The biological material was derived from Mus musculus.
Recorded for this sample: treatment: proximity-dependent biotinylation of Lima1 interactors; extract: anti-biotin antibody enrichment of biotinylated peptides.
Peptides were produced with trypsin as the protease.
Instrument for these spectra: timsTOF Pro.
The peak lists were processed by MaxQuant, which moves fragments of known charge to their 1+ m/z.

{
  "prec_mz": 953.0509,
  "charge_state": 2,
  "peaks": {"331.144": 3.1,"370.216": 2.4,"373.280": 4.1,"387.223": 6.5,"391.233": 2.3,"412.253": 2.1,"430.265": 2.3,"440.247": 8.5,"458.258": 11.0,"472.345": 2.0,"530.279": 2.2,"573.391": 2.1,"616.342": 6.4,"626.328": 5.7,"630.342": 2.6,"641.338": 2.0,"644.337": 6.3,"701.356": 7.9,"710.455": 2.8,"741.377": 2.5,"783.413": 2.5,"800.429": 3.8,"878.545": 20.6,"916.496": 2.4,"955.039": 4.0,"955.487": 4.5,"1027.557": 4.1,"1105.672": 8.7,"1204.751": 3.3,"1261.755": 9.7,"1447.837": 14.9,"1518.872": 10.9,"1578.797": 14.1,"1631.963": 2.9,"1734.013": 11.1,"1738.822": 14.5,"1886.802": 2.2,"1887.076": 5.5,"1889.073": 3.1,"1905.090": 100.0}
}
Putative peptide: TATLAWGVNLPAHTVIIK
Est. probability: 0.99
Alternative assignments: none in contention
Mods: none
Elemental formula: C89H145N23O23
Share of listed intensity explained: 75%
Backbone bonds with an ion: 11 of 17
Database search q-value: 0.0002
Protein: U5 small nuclear ribonucleoprotein 200 kDa helicase (Snrnp200, Q6P4T2)
Protein positions: 812-829
Taxon: Mus musculus
Fragment assignments:
* 1905.090 = prec
* 878.545 = y8
* 1447.837 = y13
* 458.258 = b5
* 1518.872 = y14
* 1261.755 = y12
* 1105.672 = y10
* 440.247 = b5-18
* 701.356 = b7
* 387.223 = b4
* 616.342 = a6
* 644.337 = b6
* 626.328 = b6-18
* 1027.557 = b10
* 373.280 = y3
* 800.429 = b8
* 1204.751 = y11
* 1631.963 = y15
* 710.455 = y6
* 430.265 = a5
* 573.391 = y5
* 472.345 = y4